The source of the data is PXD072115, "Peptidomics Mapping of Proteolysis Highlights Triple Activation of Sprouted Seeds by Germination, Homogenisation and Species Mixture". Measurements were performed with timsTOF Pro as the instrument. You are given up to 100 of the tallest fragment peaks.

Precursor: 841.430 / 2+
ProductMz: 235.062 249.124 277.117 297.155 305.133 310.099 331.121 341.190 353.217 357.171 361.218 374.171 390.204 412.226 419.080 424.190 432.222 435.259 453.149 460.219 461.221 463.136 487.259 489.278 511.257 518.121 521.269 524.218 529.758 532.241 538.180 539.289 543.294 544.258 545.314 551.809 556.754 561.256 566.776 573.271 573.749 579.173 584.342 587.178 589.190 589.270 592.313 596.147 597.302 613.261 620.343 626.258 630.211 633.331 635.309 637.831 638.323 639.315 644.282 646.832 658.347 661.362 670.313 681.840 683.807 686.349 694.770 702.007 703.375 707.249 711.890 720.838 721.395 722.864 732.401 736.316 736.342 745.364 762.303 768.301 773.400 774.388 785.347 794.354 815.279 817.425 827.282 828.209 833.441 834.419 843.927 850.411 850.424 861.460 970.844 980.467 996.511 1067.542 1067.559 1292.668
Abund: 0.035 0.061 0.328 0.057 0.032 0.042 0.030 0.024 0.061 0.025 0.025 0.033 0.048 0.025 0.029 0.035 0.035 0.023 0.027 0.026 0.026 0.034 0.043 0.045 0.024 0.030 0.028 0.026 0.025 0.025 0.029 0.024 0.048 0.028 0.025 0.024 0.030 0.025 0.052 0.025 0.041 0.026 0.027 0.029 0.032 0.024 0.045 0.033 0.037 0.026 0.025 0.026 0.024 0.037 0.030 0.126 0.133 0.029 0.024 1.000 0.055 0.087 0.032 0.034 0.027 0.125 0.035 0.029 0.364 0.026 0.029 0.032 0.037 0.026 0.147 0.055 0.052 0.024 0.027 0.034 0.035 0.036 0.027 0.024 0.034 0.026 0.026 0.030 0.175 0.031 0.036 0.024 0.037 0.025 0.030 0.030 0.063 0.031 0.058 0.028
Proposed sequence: FELPQAYTATAQSVR - 0.99
Molecular formula: C75H116N20O24
Matched intensity: 55%
Taxon: Cicer arietinum
What each peak is: 646.832 (y12++), 703.375 (y13++), 277.117 (b2), 833.441 (y8), 732.401 (y7), 638.323 (y12-NH3++), 637.831 (y12-H2O++), 686.349 (b6), 661.362 (y6), 996.511 (y9), 249.124 (a2), 297.155 (internal PQA), 543.294 (y5-NH3), 390.204 (b3), 489.278 (y4), 487.259 (b4), 597.302 (b5-H2O), 1067.542 (y10), 1292.668 (y12), 460.219 (internal PQAY), 361.218 (y3)